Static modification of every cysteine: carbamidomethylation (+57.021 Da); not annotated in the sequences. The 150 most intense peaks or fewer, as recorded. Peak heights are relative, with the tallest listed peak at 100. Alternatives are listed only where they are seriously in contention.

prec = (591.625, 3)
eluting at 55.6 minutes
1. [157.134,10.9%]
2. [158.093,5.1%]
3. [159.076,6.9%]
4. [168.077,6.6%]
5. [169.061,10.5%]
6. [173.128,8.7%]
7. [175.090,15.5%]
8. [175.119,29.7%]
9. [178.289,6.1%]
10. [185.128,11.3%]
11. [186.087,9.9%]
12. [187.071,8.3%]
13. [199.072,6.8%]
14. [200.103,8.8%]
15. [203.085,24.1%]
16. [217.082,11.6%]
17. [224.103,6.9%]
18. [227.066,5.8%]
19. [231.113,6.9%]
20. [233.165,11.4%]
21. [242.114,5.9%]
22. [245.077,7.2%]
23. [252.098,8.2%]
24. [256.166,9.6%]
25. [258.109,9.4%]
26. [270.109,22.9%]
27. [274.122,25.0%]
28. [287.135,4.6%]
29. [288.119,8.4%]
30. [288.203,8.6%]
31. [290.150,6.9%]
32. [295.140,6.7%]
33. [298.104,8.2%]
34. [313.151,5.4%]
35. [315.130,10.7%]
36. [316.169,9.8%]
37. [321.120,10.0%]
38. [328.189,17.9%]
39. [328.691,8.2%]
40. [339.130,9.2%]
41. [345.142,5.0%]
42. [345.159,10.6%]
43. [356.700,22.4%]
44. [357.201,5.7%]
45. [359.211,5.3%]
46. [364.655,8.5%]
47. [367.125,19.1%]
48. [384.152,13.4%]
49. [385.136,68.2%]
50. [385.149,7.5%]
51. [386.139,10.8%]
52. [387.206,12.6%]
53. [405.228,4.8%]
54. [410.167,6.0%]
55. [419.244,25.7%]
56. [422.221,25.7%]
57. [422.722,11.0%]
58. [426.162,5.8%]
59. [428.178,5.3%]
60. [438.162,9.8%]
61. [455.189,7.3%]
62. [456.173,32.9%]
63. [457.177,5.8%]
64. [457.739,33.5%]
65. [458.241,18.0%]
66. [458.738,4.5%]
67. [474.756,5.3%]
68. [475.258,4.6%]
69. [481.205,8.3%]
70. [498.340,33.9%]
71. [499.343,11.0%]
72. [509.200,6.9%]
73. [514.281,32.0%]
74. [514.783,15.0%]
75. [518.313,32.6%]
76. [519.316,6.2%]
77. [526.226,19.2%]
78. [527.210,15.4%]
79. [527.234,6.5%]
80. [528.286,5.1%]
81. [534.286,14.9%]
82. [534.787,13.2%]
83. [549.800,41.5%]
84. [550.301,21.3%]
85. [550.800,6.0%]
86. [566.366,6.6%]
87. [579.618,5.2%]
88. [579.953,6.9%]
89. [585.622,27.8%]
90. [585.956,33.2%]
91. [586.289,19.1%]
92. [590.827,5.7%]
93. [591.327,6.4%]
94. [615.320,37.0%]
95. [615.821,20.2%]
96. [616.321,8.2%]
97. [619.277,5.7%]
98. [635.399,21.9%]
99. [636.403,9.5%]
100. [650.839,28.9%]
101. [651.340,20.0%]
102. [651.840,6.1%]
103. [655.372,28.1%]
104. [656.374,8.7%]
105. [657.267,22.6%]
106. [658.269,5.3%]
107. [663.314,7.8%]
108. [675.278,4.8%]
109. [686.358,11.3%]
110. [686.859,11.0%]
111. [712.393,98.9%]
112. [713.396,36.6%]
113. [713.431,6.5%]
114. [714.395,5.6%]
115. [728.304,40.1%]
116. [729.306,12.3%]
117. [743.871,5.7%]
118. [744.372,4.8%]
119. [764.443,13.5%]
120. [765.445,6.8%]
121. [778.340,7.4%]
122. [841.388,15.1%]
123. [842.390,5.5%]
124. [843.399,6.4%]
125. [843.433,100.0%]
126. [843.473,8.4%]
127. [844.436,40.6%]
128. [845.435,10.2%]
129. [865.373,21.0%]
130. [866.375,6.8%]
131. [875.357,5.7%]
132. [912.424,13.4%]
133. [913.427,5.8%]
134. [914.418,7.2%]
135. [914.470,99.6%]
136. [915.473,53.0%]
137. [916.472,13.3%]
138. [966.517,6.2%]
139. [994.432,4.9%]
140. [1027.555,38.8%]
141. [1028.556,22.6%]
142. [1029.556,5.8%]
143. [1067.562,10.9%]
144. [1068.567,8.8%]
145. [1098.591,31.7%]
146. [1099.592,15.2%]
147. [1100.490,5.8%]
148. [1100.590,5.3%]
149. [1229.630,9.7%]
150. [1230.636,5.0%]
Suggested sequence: QGTDAAMALAMGHVMLR, firm
PTMs: none; Matched intensity: 78%; Cleavages seen: 15 of 16; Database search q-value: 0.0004; Organism: Escherichia coli; Precursor neutral mass: 1771.853 Da
Interpreted peaks: 175.119 -> y1, 288.203 -> y2, 419.244 -> y3, 518.313 -> y4, 655.372 -> y5, 328.189 -> y5 2+, 712.393 -> y6, 356.700 -> y6 2+, 843.433 -> y7, 422.221 -> y7 2+, 914.470 -> y8, 457.739 -> y8 2+, 1027.555 -> y9, 514.281 -> y9 2+, 1098.591 -> y10, 549.800 -> y10 2+, 1229.630 -> y11, 615.320 -> y11 2+, 650.839 -> y12 2+, 686.358 -> y13 2+, 743.871 -> y14 2+, 186.087 -> b2, 287.135 -> b3, 675.278 -> b7, 168.077 -> b2-H2O, 169.061 -> b2-NH3, 270.109 -> b3-NH3, 384.152 -> b4-H2O, 385.136 -> b4-NH3, 455.189 -> b5-H2O, 456.173 -> b5-NH3, 526.226 -> b6-H2O, 527.210 -> b6-NH3, 657.267 -> b7-H2O, 728.304 -> b8-H2O, 841.388 -> b9-H2O, 912.424 -> b10-H2O, 1100.490 -> b12-H2O, 619.277 -> b13-H2O 2+, 158.093 -> a2, 585.622 -> prec-H2O 3+, 585.956 -> prec-NH3 3+, 157.134 -> internal AL-CO, 159.076 -> internal GT, 175.090 -> internal AM-CO, 185.128 -> internal AL, 187.071 -> internal DA, 199.072 -> internal TD-H2O, 203.085 -> internal AM, 217.082 -> internal TD, 256.166 -> internal ALA, 258.109 -> internal DAA, 274.122 -> internal AAM, 288.119 -> internal TDA, 316.169 -> internal MAL, 345.142 -> internal GTDA, 345.159 -> internal AAMA, 387.206 -> internal AMAL, 328.691 -> y5 2+ M+1, 357.201 -> y6 2+ M+1, 386.139 -> b4-NH3 M+1, 422.722 -> y7 2+ M+1, 457.177 -> b5-NH3 M+1, 458.241 -> y8 2+ M+1, 514.783 -> y9 2+ M+1, 519.316 -> y4 M+1, 527.234 -> b6-H2O M+1, 550.301 -> y10 2+ M+1, 550.800 -> y10 2+ M+2, 586.289 -> prec-NH3 3+ M+1, 615.821 -> y11 2+ M+1, 616.321 -> y11 2+ M+2, 651.340 -> y12 2+ M+1, 651.840 -> y12 2+ M+2, 656.374 -> y5 M+1, 658.269 -> b7-H2O M+1, 686.859 -> y13 2+ M+1, 713.396 -> y6 M+1, 714.395 -> y6 M+2, 729.306 -> b8-H2O M+1, 744.372 -> y14 2+ M+1, 842.390 -> b9-H2O M+1, 844.436 -> y7 M+1, 845.435 -> y7 M+2, 913.427 -> b10-H2O M+1, 915.473 -> y8 M+1, 916.472 -> y8 M+2, 1028.556 -> y9 M+1, 1029.556 -> y9 M+2, 1099.592 -> y10 M+1, 1100.590 -> y10 M+2, 1230.636 -> y11 M+1

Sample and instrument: Biological source: Escherichia coli. Conditions of this sample: run type: fraction series; strain: K12; material: affinity pull-down eluate from cell lysate; genotype: SPA-tagged yacL; treatment: anti-FLAG pull-down, bait YacL; extract: sulfo-SDA crosslinked tryptic peptides, peptide size exclusion fraction; fraction: SEC fraction 09. Protein cleavage by trypsin. Which instrument? Orbitrap Fusion Lumos.